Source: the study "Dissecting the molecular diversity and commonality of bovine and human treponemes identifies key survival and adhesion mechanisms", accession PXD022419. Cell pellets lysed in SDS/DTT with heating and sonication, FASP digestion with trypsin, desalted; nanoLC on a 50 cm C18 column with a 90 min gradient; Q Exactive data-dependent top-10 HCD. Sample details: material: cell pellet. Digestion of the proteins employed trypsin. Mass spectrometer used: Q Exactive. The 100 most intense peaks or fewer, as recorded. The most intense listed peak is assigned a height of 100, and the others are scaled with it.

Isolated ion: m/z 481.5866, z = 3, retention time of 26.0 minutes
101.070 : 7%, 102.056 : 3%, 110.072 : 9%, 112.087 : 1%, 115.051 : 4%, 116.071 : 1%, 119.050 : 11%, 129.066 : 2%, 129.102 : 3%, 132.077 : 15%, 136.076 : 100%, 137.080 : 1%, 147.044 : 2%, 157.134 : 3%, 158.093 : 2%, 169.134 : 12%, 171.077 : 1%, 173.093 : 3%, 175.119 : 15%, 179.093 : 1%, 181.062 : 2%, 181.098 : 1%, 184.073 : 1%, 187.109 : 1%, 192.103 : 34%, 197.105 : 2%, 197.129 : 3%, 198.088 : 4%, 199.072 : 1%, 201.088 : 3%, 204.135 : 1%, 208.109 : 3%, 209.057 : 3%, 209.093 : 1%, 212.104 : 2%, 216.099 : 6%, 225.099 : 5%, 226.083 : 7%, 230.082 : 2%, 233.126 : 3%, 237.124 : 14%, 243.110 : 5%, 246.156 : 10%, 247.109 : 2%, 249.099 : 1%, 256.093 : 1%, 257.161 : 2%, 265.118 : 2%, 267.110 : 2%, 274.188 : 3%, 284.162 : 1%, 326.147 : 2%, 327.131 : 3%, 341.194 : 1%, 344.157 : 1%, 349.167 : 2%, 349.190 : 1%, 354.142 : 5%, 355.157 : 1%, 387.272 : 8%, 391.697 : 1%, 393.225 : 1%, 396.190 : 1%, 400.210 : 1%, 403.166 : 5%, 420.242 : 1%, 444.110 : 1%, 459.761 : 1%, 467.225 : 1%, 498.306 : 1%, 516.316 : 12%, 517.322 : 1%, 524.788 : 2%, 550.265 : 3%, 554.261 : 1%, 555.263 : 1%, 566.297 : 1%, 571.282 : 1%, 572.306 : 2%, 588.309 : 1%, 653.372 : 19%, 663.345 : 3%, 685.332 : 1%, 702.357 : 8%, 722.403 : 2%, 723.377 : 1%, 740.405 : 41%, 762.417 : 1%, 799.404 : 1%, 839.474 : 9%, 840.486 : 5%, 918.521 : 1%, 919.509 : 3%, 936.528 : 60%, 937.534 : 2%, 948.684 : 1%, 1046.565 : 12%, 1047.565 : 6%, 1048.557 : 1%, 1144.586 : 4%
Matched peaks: 175.119 (y(1)), 274.188 (y(2)), 387.272 (y(3)), 516.316 (y(4)), 653.372 (y(5)), 740.405 (y(6)), 839.474 (y(7)), 420.242 (y(7)++), 936.528 (y(8)), 265.118 (b(2)), 158.093 (y(1)-NH3), 257.161 (y(2)-NH3), 498.306 (y(4)-H2O), 722.403 (y(6)-H2O), 723.377 (y(6)-NH3), 918.521 (y(8)-H2O), 919.509 (y(8)-NH3), 459.761 (y(8)-H2O++), 247.109 (b(2)-H2O), 685.332 (b(6)-H2O), 237.124 (a(2)), 169.134 (int(PV-CO)), 187.109 (int(VS)), 197.105 (int(SH-CO)), 197.129 (int(PV)), 198.088 (int(TN-H2O)), 216.099 (int(TN)), 225.099 (int(SH)), 243.110 (int(NQ)), 249.099 (int(HE-H2O)), 267.110 (int(HE)), 284.162 (int(PVS)), 326.147 (int(TNQ-H2O)), 344.157 (int(TNQ)), 354.142 (int(SHE)), 467.225 (int(SHEL)), 550.265 (int(PVSHE)), 663.345 (int(PVSHEL)), 101.070 (immonium Q), 102.056 (immonium E), 110.072 (immonium H), 112.087 (immonium R-NH3), 136.076 (immonium Y), 137.080 (immonium Y iso1), 517.322 (y(4) iso1), 937.534 (y(8) iso1)
Assignment: YTNQPVSHELVR (99%)
PTMs: none
Formula: C63H99N19O20
Precursor error: +4.6 ppm
Share of listed intensity explained: 68%
Bonds covered: 9 of 11
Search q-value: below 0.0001
From protein: Nitroreductase domain-containing protein (HMPREF9195_00928, A0AA87NMA9)
Residues whose order the peaks leave open: Y1-T2, N3-Q4